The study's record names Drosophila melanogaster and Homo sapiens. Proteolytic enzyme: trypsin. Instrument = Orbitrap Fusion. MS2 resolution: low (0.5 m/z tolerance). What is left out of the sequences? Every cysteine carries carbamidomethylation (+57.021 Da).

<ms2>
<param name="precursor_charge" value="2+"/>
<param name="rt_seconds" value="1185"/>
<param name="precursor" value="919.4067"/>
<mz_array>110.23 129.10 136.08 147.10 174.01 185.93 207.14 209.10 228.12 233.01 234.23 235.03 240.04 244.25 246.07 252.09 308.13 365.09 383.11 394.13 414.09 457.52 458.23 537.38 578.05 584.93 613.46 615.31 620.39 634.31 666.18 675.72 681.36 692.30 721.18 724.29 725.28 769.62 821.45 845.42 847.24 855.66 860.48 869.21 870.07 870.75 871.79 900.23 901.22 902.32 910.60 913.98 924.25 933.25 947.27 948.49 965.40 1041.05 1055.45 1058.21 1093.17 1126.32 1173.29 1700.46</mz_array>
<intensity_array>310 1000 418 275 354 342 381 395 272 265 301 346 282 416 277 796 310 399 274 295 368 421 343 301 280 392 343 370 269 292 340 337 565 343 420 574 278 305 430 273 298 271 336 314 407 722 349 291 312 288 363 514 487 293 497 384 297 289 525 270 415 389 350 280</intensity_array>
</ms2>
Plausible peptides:
- HNMETVAMSCVCLASK, confident
PTMs: only the fixed ones | Calculated mass: 1836.7991 Da | Precursor mass error: -0.1 ppm | Share of listed intensity explained: 21% | Observed mass: 1836.799 Da | Residues the ladder does not order: E4-T5, S9-V11, C12-A14
Peak assignments: 252.09 is b2+; 1055.45 is y9+; 924.25 is y8+; 365.09 is b3-H2O+; 1126.32 is y10+; 910.60 is precursor-H2O++; 235.03 is b2-NH3+; 613.46 is y11++; 234.23 is y2+; 578.05 is y5+; 1700.46 is y15+; 147.10 is y1+; 383.11 is b3+